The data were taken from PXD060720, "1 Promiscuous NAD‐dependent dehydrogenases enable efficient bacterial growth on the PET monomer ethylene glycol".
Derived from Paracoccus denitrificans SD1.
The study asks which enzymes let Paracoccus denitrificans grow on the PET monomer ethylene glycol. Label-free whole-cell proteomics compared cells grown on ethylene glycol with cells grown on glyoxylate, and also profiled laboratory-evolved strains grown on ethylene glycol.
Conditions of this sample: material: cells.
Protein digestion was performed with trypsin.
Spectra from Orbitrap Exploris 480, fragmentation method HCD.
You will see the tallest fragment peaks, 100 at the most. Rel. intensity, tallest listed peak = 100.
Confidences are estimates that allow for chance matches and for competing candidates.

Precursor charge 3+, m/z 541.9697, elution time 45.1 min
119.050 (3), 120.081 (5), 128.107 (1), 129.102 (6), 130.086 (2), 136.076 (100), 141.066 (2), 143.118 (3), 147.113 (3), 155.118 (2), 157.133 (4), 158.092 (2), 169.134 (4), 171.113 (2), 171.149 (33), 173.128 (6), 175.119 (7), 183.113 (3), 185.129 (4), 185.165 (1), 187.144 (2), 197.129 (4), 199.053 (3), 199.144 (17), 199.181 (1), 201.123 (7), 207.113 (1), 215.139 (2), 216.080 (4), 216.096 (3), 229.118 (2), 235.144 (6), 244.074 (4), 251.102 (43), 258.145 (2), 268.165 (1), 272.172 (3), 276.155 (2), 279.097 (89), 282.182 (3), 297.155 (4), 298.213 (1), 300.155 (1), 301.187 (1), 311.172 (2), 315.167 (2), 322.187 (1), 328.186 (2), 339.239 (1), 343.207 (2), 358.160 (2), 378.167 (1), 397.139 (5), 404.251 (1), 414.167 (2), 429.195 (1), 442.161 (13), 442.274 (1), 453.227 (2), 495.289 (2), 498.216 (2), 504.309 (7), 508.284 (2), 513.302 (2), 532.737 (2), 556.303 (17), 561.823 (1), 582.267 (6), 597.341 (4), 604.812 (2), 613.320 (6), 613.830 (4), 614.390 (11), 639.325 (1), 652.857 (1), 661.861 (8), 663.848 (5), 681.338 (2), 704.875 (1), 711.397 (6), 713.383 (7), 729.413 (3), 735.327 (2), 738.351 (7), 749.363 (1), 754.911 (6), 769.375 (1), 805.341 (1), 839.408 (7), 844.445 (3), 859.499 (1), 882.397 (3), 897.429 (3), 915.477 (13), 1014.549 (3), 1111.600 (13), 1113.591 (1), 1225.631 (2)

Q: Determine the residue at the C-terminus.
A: K, that is, lysine.

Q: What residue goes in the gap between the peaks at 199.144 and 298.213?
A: They sit 99.069 apart, and that matches valine (V) (residue mass 99.068).

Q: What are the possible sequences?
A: VVVTNPVADDPLKEK [high, 99%]

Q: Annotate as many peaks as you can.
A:
| m/z | ion |
|---|---|
| 129.102 | y1-H2O |
| 130.086 | y1-NH3 |
| 147.113 | y1 |
| 171.149 | a2 |
| 199.144 | b2 |
| 258.145 | y2-H2O |
| 268.165 | int PVA |
| 276.155 | y2 |
| 297.155 | int VTN-H2O |
| 298.213 | b3 |
| 311.172 | int NPV |
| 315.167 | int VTN |
| 339.239 | int PLK |
| 404.251 | y3 |
| 495.289 | b5-H2O |
| 498.216 | int PVADD |
| 513.302 | b5 |
| 556.303 | y10 2+ |
| 604.812 | y11-NH3 2+ |
| 613.320 | y11 2+ |
| 614.390 | y5 |
| 663.848 | y12 2+ |
| 704.875 | y13-NH3 2+ |
| 711.397 | y6-H2O |
| 713.383 | y13 2+ |
| 729.413 | y6 |
| 844.445 | y7 |
| 915.477 | y8 |
| 1014.549 | y9 |
| 1111.600 | y10 |
| 1225.631 | y11 |

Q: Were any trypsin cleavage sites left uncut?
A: Yes; the enzyme missed 1, after K13.